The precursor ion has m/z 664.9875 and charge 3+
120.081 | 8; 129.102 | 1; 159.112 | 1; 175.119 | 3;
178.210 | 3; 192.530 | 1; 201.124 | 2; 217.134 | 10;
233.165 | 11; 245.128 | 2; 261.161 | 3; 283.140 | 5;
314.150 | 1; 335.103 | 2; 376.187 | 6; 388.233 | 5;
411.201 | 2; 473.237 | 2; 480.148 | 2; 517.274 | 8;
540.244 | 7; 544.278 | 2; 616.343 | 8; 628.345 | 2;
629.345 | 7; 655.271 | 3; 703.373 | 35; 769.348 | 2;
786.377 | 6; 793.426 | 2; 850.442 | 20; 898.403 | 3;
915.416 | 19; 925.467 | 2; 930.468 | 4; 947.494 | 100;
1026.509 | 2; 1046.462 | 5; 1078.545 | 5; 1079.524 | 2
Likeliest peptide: FLDPANQEMPFSVENVR (prob. 0.99)
Formula: C88H133N23O28S; Error: -0.2 ppm; Intensity explained: 89%; Cleavages seen: 13 of 16; Stretches of unproven order: F1-L2, N6-Q7, N15-V16
Explained peaks: 947.49 is y8, 703.37 is y6, 850.44 is y7, 915.42 is b8, 233.17 is a2, 217.13 is internal-PF-CO, 616.34 is y5, 120.08 is F immonium, 517.27 is y4, 540.24 is internal-PANQE, 376.19 is b3, 786.38 is b7, 1046.46 is b9, 1078.55 is y9, 388.23 is y3, 283.14 is internal-PAN, 930.47 is y8-NH3, 175.12 is y1, 261.16 is b2, 898.40 is b8-NH3, 245.13 is internal-PF, 769.35 is b7-NH3, 411.20 is internal-PANQ, 473.24 is b4, 544.28 is b5

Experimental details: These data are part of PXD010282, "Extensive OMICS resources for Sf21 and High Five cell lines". Species in the dataset: Spodoptera frugiperda and Trichoplusia ni. The sample: strain: High Five; material: cells; extract: tryptic peptides, high pH reversed-phase prefractionated; method: MaxQuant Andromeda peak list, HCD FTMS. Digested with trypsin. Processing: isotope clusters collapsed and converted to charge 1; other peaks left as measured.